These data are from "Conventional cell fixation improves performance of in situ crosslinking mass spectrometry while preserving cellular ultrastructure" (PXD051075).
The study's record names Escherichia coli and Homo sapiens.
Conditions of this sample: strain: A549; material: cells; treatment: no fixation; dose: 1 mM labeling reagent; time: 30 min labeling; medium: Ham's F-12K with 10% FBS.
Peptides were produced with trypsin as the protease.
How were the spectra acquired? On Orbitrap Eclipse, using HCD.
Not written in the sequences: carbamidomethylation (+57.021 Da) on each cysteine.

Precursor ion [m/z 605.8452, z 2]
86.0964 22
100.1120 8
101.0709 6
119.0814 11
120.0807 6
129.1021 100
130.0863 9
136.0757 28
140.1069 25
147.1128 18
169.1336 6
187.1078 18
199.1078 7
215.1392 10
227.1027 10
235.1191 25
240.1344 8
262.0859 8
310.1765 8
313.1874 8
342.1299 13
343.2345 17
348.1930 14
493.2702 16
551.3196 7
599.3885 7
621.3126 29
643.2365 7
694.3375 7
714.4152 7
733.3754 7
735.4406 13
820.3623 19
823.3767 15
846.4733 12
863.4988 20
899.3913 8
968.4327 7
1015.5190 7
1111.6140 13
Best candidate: YK(+56.03)QALLQYK
Certainty: 0.90
Mods: propionylation on K2
Calculated mass: 1209.6758 Da
Error: +0.1 ppm
Explained intensity: 45%
Backbone bonds with an ion: 5 of 8
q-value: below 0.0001
Protein: Peptidyl-prolyl cis-trans isomerase FKBP4 (FKBP4, Q02790)
Species: Homo sapiens
Observed mass: 1209.676 Da
Order not fixed by the main ion series: Y1-K2, A4-L5, L6-Q7
Identified fragments: 147.1128 [y1], 310.1765 [y2], 551.3196 [y4], 735.4406 [y6], 863.4988 [y7], 348.1930 [b2], 129.1021 [y1-H2O], 130.0863 [y1-NH3], 846.4733 [y7-NH3], 313.1874 [internal QAL], 86.0964 [Imm-L/I], 101.0709 [Imm-Q], 136.0757 [Imm-Y]